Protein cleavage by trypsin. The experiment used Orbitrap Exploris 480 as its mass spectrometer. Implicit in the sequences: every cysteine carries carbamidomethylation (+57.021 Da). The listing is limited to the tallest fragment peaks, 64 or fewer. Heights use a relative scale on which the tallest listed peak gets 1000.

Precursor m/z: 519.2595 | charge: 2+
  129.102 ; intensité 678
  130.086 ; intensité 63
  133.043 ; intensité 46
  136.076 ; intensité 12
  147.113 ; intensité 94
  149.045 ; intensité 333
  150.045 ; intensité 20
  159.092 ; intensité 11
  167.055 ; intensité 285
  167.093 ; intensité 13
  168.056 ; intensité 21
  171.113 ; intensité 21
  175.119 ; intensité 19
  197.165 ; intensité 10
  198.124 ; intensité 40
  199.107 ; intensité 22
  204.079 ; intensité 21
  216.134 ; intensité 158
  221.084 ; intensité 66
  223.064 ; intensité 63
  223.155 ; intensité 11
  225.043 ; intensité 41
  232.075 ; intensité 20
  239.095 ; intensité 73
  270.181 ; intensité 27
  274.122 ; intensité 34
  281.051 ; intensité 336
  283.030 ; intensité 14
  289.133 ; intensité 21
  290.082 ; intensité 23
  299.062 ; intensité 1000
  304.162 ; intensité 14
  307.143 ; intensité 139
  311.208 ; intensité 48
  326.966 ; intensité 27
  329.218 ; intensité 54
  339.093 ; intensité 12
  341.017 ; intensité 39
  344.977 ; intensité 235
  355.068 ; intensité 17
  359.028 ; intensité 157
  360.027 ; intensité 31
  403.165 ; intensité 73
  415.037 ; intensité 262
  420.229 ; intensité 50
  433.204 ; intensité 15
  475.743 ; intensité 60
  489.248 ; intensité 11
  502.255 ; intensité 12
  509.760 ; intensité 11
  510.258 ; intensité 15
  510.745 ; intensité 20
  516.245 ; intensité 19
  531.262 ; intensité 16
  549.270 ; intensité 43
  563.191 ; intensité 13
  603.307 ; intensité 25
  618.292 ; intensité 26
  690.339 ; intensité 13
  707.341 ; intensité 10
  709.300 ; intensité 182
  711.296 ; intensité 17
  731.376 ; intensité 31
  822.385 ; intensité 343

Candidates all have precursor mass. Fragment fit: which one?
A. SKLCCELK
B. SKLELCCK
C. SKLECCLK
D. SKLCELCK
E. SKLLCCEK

Pick D, SKLCELCK.

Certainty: 99%
Peak identities:
147.113	y1
307.143	y2
420.229	y3
549.270	y4
709.300	y5
822.385	y6
475.743	y7^2
216.134	b2
329.218	b3
489.248	b4
618.292	b5
731.376	b6
129.102	y1-H2O
130.086	y1-NH3
289.133	y2-H2O
531.262	y4-H2O
198.124	b2-H2O
199.107	b2-NH3
311.208	b3-H2O
510.258	parent-H2O^2
510.745	parent-NH3^2
403.165	internal LCE
516.245	internal LCEL
563.191	internal CELC
133.043	C(cam) immonium